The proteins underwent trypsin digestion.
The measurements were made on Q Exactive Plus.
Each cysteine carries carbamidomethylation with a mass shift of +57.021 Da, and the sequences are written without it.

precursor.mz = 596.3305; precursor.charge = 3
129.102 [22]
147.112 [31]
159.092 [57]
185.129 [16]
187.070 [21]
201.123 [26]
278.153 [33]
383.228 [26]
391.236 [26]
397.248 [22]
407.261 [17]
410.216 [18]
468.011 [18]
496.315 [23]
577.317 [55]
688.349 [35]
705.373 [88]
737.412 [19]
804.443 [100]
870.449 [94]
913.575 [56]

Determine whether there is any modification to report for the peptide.
Nope.

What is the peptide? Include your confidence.
IPSVVTGTDIVQWLMK - 0.98

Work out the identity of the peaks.
129.10 y(1)-H2O, 147.11 y(1), 159.09 immonium W, 201.12 int VT, 278.15 y(2), 383.23 int PSVV, 391.24 y(3), 397.25 b(4), 496.32 b(5), 577.32 y(4), 688.35 y(5)-NH3, 705.37 y(5), 737.41 b(8)-H2O, 804.44 y(6), 870.45 b(9)

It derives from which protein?
Regulator of G-protein signaling 6 (Rgs6, Q9Z2H2), residues 56 to 71.

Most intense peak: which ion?
The ion y(6) gives the peak at m/z 804.443; it corresponds to the last 6 residues (VQWLMK), charge 1+.